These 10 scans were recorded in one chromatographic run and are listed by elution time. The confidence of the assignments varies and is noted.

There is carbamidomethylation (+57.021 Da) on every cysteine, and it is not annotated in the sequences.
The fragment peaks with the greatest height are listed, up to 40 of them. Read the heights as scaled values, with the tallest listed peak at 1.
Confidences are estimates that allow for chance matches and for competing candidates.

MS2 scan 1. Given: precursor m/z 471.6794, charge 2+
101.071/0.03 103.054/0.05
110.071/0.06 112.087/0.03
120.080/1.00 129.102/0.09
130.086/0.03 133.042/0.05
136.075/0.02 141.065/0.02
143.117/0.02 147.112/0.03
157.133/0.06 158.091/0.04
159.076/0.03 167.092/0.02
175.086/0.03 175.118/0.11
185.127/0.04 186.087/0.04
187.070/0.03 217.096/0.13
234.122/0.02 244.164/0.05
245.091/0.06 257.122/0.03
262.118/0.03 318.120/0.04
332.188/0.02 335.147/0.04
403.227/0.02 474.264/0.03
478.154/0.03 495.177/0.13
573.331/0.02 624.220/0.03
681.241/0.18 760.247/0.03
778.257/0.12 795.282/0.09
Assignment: FNGECCR
Reliability: 0.99
Monoisotopic mass: 941.3484 Da
Bonds covered: 6 of 6
Precursor neutral mass: 941.344 Da
Assigned peaks: R-NH3 immonium (112.087) | F immonium (120.080) | C(cam) immonium (133.042) | y1-NH3 (158.091) | internal-GE-CO (159.076) | y1 (175.118) | internal-GE (187.070) | a2 (234.122) | b2-NH3 (245.091) | b2 (262.118) | y2-NH3 (318.120) | y2 (335.147) | y3-NH3 (478.154) | y3 (495.177) | y4 (624.220) | y5 (681.241) | y6-NH3 (778.257) | y6 (795.282)

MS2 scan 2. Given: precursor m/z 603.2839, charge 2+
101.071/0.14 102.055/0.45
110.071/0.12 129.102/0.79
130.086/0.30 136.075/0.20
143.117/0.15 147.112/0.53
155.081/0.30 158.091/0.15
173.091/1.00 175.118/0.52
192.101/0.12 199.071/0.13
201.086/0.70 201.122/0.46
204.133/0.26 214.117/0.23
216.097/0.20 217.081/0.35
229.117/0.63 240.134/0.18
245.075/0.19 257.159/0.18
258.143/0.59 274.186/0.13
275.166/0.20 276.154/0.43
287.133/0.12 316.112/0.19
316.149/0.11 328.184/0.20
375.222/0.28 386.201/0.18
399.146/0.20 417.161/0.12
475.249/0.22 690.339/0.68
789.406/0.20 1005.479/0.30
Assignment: AEDTVSQAEQK
Reliability: 0.99
Monoisotopic mass: 1204.5572 Da
Bonds covered: 6 of 10
Precursor neutral mass: 1204.553 Da
Assigned peaks: Q immonium (101.071) | E immonium (102.055) | y1-H2O (129.102) | y1-NH3 (130.086) | y1 (147.112) | a2 (173.091) | internal-DT-H2O (199.071) | b2 (201.086) | internal-TV (201.122) | internal-SQ (216.097) | internal-DT (217.081) | internal-ED (245.075) | y2-H2O (257.159) | y2-NH3 (258.143) | internal-SQA (287.133) | b3 (316.112) | internal-DTV (316.149) | y3-H2O (386.201) | b4-H2O (399.146) | b4 (417.161) | y4 (475.249) | y6 (690.339) | y7 (789.406) | y9 (1005.479)

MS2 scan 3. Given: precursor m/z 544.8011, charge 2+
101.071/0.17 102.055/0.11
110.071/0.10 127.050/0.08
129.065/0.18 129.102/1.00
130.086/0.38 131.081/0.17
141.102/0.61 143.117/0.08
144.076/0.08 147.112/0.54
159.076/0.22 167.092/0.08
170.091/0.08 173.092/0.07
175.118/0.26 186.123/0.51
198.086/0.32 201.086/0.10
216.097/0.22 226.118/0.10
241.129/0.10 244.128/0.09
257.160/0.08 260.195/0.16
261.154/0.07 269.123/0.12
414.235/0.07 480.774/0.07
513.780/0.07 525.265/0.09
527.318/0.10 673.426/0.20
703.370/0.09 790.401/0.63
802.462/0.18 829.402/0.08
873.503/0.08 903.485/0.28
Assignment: AGSAEADKVIK
Reliability: 0.99
Monoisotopic mass: 1087.5873 Da
Bonds covered: 6 of 10
Precursor neutral mass: 1087.588 Da
Assigned peaks: a2 (101.071) | E immonium (102.055) | b2 (129.065) | y1-H2O (129.102) | y1-NH3 (130.086) | y1 (147.112) | b3-H2O (198.086) | b3 (216.097) | y2 (260.195) | b4-H2O (269.123) | internal-ADKV (414.235) | y9++ (480.774) | y6 (673.426) | y7 (802.462) | b9 (829.402) | y8 (873.503)

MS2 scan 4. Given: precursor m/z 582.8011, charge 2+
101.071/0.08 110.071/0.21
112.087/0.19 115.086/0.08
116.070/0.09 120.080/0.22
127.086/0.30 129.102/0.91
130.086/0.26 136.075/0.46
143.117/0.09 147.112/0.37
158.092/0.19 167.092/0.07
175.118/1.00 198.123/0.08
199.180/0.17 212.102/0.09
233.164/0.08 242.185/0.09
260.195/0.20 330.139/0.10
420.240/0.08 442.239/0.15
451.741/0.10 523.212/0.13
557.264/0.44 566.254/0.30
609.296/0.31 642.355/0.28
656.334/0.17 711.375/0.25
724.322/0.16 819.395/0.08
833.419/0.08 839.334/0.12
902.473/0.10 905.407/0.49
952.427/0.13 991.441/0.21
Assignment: RNFVEGSDIK
Reliability: 0.60
Precursor neutral mass: 1163.588 Da
Assigned peaks: R-NH3 immonium (112.087) | F immonium (120.080) | y1-H2O (129.102) | y1-NH3 (130.086) | y1 (147.112) | y2-H2O (242.185) | y2 (260.195) | b8 (905.407)

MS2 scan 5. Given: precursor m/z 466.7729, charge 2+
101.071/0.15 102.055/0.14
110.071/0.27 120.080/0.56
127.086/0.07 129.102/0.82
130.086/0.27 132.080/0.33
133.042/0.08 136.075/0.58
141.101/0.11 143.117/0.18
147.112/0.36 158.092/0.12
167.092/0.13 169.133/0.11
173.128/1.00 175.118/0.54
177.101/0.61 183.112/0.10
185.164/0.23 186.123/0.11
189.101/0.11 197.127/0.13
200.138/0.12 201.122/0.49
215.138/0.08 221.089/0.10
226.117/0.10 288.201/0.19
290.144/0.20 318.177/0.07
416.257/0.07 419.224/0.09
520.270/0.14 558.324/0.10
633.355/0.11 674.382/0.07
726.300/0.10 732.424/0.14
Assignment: SIVLTTGNK
Reliability: 0.99
Monoisotopic mass: 931.5338 Da
Bonds covered: 6 of 8
Precursor neutral mass: 931.531 Da
Assigned peaks: y1-H2O (129.102) | y1-NH3 (130.086) | y1 (147.112) | a2 (173.128) | b2-H2O (183.112) | b2 (201.122) | y3 (318.177) | y4 (419.224) | y5 (520.270) | y6 (633.355) | y7 (732.424)

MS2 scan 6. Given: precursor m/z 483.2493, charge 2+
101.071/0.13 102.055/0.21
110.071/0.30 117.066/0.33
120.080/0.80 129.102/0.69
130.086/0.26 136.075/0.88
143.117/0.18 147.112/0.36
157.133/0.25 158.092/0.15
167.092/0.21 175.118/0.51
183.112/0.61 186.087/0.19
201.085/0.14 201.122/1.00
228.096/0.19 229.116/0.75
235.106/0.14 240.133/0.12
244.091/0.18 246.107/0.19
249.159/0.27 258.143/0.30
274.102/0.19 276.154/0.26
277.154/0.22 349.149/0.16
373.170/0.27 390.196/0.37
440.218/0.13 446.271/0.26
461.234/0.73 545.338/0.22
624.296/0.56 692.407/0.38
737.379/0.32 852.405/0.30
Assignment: LDLYANEK
Reliability: 0.99
Monoisotopic mass: 964.4866 Da
Bonds covered: 7 of 7
Precursor neutral mass: 964.484 Da
Assigned peaks: E immonium (102.055) | y1-H2O (129.102) | y1-NH3 (130.086) | Y immonium (136.075) | y1 (147.112) | internal-AN-CO (158.092) | internal-AN (186.087) | a2 (201.122) | b2 (229.116) | internal-YA (235.106) | internal-NE (244.091) | internal-LY-CO (249.159) | y2-H2O (258.143) | y2 (276.154) | internal-LY (277.154) | internal-YAN (349.149) | y3-NH3 (373.170) | y3 (390.196) | y4 (461.234) | y5 (624.296) | y6 (737.379) | y7 (852.405)

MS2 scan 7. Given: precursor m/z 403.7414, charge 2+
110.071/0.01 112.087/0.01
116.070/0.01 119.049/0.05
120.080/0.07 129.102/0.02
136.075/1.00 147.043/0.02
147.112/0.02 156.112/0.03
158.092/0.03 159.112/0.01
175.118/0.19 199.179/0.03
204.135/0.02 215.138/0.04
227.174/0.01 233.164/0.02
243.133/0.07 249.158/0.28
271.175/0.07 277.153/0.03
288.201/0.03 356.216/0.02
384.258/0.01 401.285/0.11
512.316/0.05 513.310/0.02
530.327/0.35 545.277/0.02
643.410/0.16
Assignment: LSVFGVGK
Reliability: 0.60
Precursor neutral mass: 805.468 Da
Assigned peaks: F immonium (120.080) | y1-H2O (129.102) | y1 (147.112) | y2 (204.135)

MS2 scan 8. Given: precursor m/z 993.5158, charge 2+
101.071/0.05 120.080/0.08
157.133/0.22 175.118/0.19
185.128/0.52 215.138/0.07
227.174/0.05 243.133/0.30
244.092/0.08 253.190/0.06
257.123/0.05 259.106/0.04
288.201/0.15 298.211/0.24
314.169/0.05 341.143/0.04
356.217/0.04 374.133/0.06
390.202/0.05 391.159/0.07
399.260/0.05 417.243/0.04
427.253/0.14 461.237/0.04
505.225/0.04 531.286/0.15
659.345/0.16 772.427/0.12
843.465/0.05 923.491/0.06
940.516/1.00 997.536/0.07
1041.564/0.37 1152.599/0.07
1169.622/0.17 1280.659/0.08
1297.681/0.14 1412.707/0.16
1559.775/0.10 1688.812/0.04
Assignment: ALLEFDQQTPALQNEIR
Reliability: 0.99
Monoisotopic mass: 1985.0218 Da
Bonds covered: 15 of 16
Precursor neutral mass: 1985.017 Da
Assigned peaks: Q immonium (101.071) | F immonium (120.080) | a2 (157.133) | y1 (175.118) | b2 (185.128) | internal-LE-CO (215.138) | internal-LL (227.174) | internal-LE (243.133) | internal-DQ (244.092) | internal-QQ (257.123) | y2 (288.201) | b3 (298.211) | internal-LLE (356.217) | internal-LEF (390.202) | internal-FDQ (391.159) | a4 (399.260) | y3 (417.243) | b4 (427.253) | internal-LEFD (505.225) | y4 (531.286) | y5 (659.345) | y6 (772.427) | y7 (843.465) | y8-NH3 (923.491) | y8 (940.516) | y9 (1041.564) | y10-NH3 (1152.599) | y10 (1169.622) | y11-NH3 (1280.659) | y11 (1297.681) | y12 (1412.707) | y13 (1559.775) | y14 (1688.812)

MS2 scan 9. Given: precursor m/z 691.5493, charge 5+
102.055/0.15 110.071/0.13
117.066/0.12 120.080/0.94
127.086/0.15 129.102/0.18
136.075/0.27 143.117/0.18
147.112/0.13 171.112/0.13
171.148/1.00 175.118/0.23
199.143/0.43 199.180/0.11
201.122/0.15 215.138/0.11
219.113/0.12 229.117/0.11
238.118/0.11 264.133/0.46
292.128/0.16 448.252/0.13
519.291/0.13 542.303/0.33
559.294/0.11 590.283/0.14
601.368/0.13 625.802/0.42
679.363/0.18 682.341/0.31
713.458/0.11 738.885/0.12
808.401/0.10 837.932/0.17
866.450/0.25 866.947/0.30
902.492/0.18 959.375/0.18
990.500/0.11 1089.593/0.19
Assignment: VVEGTPFECLKDTFVGPTLIAFSHEHPGAAAR
Reliability: 0.90
Monoisotopic mass: 3452.7187 Da
Bonds covered: 11 of 31
Precursor neutral mass: 3452.710 Da
Assigned peaks: E immonium (102.055) | H immonium (110.071) | F immonium (120.080) | a2 (171.148) | y1 (175.118) | b2 (199.143) | internal-VE-CO (201.122) | internal-TL (215.138) | internal-AF (219.113) | internal-VE (229.117) | y6 (542.303) | y11++ (590.283) | y12++ (625.802) | y7 (679.363) | y13++ (682.341) | y14++ (738.885) | y8 (808.401) | y16++ (837.932) | y17++ (866.450) | y17++ M+1 (866.947)

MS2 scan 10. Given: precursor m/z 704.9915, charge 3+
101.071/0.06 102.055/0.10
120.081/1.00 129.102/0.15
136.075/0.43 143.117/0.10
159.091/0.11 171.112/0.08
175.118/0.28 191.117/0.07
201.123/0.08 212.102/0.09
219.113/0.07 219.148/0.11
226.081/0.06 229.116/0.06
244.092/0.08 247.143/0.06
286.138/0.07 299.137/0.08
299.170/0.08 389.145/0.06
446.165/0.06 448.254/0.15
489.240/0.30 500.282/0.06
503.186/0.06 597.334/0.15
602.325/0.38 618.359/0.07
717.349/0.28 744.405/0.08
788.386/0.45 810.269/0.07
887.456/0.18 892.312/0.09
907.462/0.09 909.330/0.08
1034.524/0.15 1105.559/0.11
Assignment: ENYGGCEVVAFVADIGQER
Reliability: 0.99
Monoisotopic mass: 2111.9582 Da
Bonds covered: 11 of 18
Precursor neutral mass: 2111.953 Da
Assigned peaks: Q immonium (101.071) | a1 (102.055) | F immonium (120.081) | Y immonium (136.075) | internal-VA-CO (143.117) | internal-VA (171.112) | y1 (175.118) | internal-AF-CO (191.117) | internal-EV-CO (201.123) | internal-AF (219.113) | internal-FV-CO (219.148) | b2-H2O (226.081) | internal-EV (229.116) | b2 (244.092) | internal-FV (247.143) | internal-VAD (286.138) | internal-IGQ (299.170) | b3-H2O (389.145) | b4-H2O (446.165) | y4 (489.240) | b5-H2O (503.186) | y5 (602.325) | y6 (717.349) | y7 (788.386) | b7 (810.269) | y8 (887.456) | b8-NH3 (892.312) | b8 (909.330) | y9 (1034.524) | y10 (1105.559)

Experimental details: Digested with trypsin. Spectra from Q Exactive HF, fragmentation method HCD.